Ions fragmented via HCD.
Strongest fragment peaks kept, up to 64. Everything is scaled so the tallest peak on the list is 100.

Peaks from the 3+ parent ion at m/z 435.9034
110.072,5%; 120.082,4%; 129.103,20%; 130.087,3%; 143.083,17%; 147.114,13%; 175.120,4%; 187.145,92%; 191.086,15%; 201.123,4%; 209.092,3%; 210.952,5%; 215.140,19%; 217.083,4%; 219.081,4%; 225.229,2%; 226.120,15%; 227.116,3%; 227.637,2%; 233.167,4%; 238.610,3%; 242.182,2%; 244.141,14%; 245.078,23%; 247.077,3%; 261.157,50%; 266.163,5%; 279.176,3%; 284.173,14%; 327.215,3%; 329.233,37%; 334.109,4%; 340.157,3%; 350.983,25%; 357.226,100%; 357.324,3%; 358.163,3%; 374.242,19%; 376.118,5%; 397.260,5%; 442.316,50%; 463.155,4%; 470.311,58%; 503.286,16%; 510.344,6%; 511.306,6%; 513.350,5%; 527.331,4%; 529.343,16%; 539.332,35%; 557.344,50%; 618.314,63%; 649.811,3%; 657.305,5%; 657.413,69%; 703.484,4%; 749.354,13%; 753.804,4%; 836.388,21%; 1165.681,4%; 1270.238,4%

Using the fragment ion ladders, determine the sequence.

Converting the precursor at m/z 435.9034 (3+) to neutral mass gives 1304.688 Da.

y ladder as read from the C-terminus, with water plus a proton (19.018) as the base:
y1 147.114: +128.096 = K
y2 261.157: +114.043 = N
y3 374.242: +113.085 = L/I
y4 503.286: +129.044 = E
y5 618.314: +115.028 = D
y6 749.354: +131.040 = M
y7 836.388: +87.034 = S
What remains between the final y ion and the whole peptide (MH+)? 469.31 = unidentified residues

b ions read from the N-terminal end; the starting point is a proton (1.007):
b2 244.141: +243.134 = perhaps D + K, or R + S (order unknown)
b3 357.226: +113.085 = L/I
b4 470.311: +113.085 = L/I
b5 557.344: +87.033 = S

That gives <243.134>LLSMDELNK; these steps do not settle the rest. L = Leu or Ile.

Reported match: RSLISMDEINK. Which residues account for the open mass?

243.134 = RS (calculated 243.133)
The whole peptide comes to 1304.676 Da, against 1304.688 measured.

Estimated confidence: very strong, 99%
Ion assignments: y1 (147.114), y2 (261.157), y3 (374.242), y4 (503.286), y5 (618.314), y6 (749.354), y7 (836.388), b2 (244.141), b3 (357.226), b4 (470.311), b5 (557.344), b5++ (279.176), y1-H2O (129.103), y1-NH3 (130.087), b2-NH3 (227.116), b5-H2O (539.332), a3 (329.233), a4 (442.316), int(SM-CO) (191.086), int(SL) (201.123), int(DE-CO) (217.083), int(SM) (219.081), int(DE) (245.078), int(MD) (247.077), int(SMD) (334.109), int(DEI) (358.163), int(MDE) (376.118), int(SMDE) (463.155)